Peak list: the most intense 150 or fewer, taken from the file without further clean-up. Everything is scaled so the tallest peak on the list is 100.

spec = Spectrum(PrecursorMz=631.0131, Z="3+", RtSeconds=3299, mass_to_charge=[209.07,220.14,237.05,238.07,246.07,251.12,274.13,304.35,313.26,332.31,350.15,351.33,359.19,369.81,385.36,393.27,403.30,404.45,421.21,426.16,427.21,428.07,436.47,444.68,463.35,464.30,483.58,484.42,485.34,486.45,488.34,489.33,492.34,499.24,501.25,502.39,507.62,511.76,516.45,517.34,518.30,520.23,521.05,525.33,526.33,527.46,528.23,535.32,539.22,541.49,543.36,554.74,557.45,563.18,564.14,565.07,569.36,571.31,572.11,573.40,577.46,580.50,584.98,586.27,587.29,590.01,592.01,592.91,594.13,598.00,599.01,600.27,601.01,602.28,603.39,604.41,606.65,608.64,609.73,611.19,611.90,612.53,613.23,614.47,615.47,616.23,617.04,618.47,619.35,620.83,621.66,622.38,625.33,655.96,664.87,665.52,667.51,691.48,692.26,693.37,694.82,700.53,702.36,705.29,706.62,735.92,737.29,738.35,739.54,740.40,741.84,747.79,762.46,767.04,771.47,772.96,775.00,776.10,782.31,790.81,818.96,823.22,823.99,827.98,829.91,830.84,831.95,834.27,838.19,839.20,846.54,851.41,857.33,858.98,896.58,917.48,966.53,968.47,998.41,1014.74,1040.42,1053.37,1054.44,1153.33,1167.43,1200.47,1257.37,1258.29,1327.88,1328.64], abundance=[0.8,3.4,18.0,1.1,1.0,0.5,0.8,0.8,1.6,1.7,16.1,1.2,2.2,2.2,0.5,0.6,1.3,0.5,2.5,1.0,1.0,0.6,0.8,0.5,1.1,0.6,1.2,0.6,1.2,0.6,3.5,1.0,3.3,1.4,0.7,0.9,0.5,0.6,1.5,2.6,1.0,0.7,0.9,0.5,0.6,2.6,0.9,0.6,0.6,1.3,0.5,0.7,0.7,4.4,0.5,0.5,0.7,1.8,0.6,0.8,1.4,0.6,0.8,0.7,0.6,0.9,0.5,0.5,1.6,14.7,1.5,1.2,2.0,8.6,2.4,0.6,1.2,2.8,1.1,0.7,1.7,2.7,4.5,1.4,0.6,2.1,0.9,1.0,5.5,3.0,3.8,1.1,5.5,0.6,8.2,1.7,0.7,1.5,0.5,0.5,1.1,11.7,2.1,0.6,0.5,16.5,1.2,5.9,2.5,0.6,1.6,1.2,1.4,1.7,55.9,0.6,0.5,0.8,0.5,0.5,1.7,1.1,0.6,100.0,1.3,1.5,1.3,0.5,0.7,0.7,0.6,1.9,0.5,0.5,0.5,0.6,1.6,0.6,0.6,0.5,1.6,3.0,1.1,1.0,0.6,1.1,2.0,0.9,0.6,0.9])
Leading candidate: VHIAAAAGFSDIIHELAR
Conf.: firm
Molecular formula: C85H135N25O24
Precursor mass error: +3.3 ppm
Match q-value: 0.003
Precursor neutral mass: 1890.017 Da
Specificity: one end was not made by the enzyme
Order not fixed by the main ion series: A7-F9, S10-I12, I13-H14, L16-R18
Explained peaks:
ion	m/z
b(2)	237.05
b(3)	350.15
b(3) M+1	351.33
y(3)	359.19
y(6)^2+	369.81
b(4)	421.21
y(4)	488.34
y(4) M+1	489.33
b(5)	492.34
y(9)^2+	527.46
b(6)	563.18
b(6) M+1	564.14
y(17)^3+	598.00
b(7)-18	616.23
b(7)-18 M+1	617.04
y(12)^2+	664.87
y(13)^2+	700.53
b(14)^2+	702.36
y(14)^2+	735.92
y(6)	738.35
y(6) M+1	739.54
y(15)^2+	771.47
y(16)^2+	827.98
y(9)	1053.37
y(9) M+1	1054.44

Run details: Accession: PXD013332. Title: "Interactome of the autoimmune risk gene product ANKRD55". Taxon: Homo sapiens. Experimental condition: strain: HEK293; material: cells; genotype: overexpression of FLAG-ANKRD55 isoform 001; extract: total protein extract, FLAG immunoprecipitate; method: nanoLC-MS/MS, LTQ Orbitrap XL, DDA CID. Protease used: trypsin. Precursor fragmentation: CID. Fragments were measured at unit resolution, so match them within 0.5 m/z.